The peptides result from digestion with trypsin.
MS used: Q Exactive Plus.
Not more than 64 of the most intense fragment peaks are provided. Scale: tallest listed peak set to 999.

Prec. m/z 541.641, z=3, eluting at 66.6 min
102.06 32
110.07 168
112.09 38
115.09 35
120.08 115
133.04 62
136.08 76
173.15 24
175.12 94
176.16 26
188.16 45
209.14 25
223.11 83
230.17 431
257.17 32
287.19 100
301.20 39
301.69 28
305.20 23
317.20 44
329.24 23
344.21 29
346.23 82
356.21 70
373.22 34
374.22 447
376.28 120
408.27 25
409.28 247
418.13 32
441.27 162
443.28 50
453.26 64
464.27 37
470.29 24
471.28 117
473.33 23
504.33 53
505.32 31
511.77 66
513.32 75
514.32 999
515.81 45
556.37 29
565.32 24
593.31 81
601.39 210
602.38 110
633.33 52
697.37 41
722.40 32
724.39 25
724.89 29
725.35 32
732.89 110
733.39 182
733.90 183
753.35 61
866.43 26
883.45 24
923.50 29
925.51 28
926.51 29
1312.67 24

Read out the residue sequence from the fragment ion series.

The 3+ precursor ion, m/z 541.641, has neutral mass 1621.901 Da.

y ladder from the C-terminus, baseline water + proton = 19.018:
y1 376.28: +357.26 = K(+229.16)
y? 504.33: +128.05 = maybe Q, or A + G; order not shown
y? 601.39: +97.06 = P
Subtracting the last y ion from MH+: 1021.52 = a stretch that the mass alone does not identify

b ions: N-terminus first, starting mass one proton (1.007):
b1 317.20: +316.19 = S with the terminal +229.16
b2 464.27: +147.07 = F
b3 593.31: +129.04 = E
b4 753.35: +160.04 = C(+57.02)
b5 866.43: +113.08 = L/I

Joining the ladders at b 866.43 and y 601.39: 156.10 = R

Sequence with mass gaps: [TMT6plex]-SFEC[Carbamidomethyl]LRP{128.05}K[TMT6plex]. L stands for leucine or isoleucine, which have the same mass.

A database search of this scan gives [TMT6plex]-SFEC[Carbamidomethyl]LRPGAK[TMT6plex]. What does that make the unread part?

128.05 Da is GA, whose residues add up to 128.059.
Its calculated mass is 1621.902 Da, and the precursor gives 1621.901.

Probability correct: 0.99
Fragment annotation: y1+ 376.28 | y3+ 504.33 | y4+ 601.39 | y4++ 301.20 | y7++ 515.81 | b1+ 317.20 | b2+ 464.27 | b3+ 593.31 | b4+ 753.35 | b5+ 866.43 | b6++ 511.77 | a3+ 565.32 | a4+ 725.35 | Imm-E 102.06 | Imm-R-NH3 112.09 | Imm-F 120.08 | Imm-C(cam) 133.04 | whole tag 230.17